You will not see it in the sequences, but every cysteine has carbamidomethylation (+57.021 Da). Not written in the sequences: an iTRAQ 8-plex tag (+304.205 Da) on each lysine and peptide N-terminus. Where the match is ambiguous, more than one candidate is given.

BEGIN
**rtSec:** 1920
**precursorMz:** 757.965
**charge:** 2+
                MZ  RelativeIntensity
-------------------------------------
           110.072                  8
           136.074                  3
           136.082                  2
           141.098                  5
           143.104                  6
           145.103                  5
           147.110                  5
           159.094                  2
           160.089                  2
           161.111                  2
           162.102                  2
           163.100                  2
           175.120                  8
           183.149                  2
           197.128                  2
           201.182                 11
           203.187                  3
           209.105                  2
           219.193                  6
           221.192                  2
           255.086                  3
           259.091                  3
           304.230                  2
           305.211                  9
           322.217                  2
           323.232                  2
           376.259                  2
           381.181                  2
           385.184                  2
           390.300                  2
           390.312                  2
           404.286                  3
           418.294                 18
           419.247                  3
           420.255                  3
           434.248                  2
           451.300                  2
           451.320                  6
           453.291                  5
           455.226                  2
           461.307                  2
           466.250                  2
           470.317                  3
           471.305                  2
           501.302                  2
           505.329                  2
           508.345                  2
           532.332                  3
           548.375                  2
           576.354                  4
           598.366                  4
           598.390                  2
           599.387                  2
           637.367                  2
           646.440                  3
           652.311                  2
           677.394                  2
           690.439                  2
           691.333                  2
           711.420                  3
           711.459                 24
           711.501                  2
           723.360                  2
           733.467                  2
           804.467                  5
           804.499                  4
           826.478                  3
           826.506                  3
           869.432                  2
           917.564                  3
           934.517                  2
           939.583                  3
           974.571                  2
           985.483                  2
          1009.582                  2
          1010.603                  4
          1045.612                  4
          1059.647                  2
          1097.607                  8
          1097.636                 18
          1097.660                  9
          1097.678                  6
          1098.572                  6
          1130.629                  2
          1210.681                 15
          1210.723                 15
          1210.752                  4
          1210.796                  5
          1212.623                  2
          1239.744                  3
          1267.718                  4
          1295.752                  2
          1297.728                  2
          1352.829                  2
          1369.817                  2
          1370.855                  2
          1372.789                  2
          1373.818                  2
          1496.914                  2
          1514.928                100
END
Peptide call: ISALDIGAPVVR (confidence 0.99)
Chemical formula: C61[13C]7H119N18[15N]O19; Theoretical neutral mass: 1513.9135 Da; Cleavages seen: 8 of 11
Annotation:
m/z 175.120: y1
m/z 305.211: whole tag
m/z 390.300: a1
m/z 418.294: b1
m/z 453.291: y4-NH3
m/z 470.317: y4
m/z 505.329: b2
m/z 548.375: a3
m/z 598.366: y6
m/z 711.459: y7
m/z 804.467: b5
m/z 826.478: y8
m/z 917.564: b6
m/z 974.571: b7
m/z 1010.603: y10
m/z 1045.612: b8
m/z 1097.636: y11
m/z 1514.928: precursor

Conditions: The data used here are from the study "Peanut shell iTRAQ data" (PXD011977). Taxonomy: Arachis hypogaea. The enzyme used for digestion was trypsin. The spectra were recorded on TripleTOF 5600.